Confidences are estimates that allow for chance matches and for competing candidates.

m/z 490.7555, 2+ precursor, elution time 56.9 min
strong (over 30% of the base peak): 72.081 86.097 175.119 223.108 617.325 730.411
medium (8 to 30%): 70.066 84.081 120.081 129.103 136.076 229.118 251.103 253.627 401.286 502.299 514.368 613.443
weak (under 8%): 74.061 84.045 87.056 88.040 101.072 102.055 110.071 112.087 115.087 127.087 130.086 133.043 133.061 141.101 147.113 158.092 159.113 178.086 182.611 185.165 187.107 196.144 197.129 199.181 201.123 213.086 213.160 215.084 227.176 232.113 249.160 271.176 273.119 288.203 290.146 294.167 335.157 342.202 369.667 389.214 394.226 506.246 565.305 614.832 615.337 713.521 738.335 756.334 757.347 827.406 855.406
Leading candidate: SYIDLVDR
Chance of being right: 0.99
PTMs: none
Molecular formula: C43H69N11O15
Mass error: -1.0 ppm
Cleavages seen: 6 of 7
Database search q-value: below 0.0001
Precursor neutral mass: 979.496 Da
Residues whose order the peaks leave open: S1-Y2
Explained peaks: 223.108 a(2), 86.097 immonium L/I, 175.119 y(1), 617.325 y(5), 72.081 immonium V, 730.411 y(6), 502.299 y(4), 136.076 immonium Y, 251.103 b(2), 229.118 ID internal, 389.214 y(3), 273.119 y(2)-17, 158.092 y(1)-17, 290.146 y(2), 112.087 immonium R-17, 185.165 LV-28 internal, 201.123 ID-28 internal, 213.160 LV internal, 88.040 immonium D, 342.202 IDL internal

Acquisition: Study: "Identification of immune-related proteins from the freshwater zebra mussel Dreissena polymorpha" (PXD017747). Biological source: Dreissena polymorpha. The peptides come from proteins digested with trypsin. Instrument used: Q Exactive HF.